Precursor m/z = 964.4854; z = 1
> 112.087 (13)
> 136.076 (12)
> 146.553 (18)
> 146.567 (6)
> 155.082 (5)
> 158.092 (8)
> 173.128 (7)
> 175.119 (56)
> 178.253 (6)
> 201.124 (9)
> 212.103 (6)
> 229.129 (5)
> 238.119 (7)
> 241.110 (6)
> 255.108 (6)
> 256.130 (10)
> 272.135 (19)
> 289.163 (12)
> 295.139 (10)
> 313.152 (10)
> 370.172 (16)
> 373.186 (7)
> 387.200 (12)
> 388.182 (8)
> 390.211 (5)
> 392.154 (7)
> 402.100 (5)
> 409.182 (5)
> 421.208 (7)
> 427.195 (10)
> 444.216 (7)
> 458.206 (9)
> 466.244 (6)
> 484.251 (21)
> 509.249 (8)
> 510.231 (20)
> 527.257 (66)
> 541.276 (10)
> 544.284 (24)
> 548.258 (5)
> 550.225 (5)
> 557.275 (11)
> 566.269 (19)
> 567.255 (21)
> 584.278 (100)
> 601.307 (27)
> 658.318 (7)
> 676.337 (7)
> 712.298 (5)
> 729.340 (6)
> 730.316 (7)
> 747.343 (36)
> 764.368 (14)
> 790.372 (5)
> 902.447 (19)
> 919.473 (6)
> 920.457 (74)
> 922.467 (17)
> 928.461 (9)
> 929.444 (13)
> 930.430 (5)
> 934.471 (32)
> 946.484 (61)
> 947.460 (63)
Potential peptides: {"SLYGPGTNR": "confident, 99%"}
Modifications: none; Formula: C41H65N13O14; Precursor error: +0.8 ppm; Intensity explained: 56%; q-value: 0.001; Organism: Homo sapiens; Residues the ladder does not order: S1-L2, P5-G6
Marked peaks:
imm R-NH3 112.087
imm Y 136.076
GP internal 155.082
a(2) 173.128
y(1) 175.119
b(2) 201.124
GPG internal 212.103
PGT-H2O internal 238.119
PGT internal 256.130
y(2) 289.163
GPGT internal 313.152
PGTN internal 370.172
y(3) 390.211
b(4) 421.208
y(5)-NH3 527.257
y(5) 544.284
b(6)-H2O 557.275
y(6)-NH3 584.278
y(6) 601.307
b(7)-H2O 658.318
b(7) 676.337
y(7)-NH3 747.343
y(7) 764.368
b(8) 790.372
p-H2O 946.484
p-NH3 947.460

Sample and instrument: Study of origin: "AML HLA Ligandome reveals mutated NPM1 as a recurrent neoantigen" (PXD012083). The sample was obtained from Homo sapiens. The sample: clinical group: acute myeloid leukemia; extract: HLA-bound peptides (immunoprecipitation). No protease was used to prepare these peptides. Peptides were fragmented with HCD.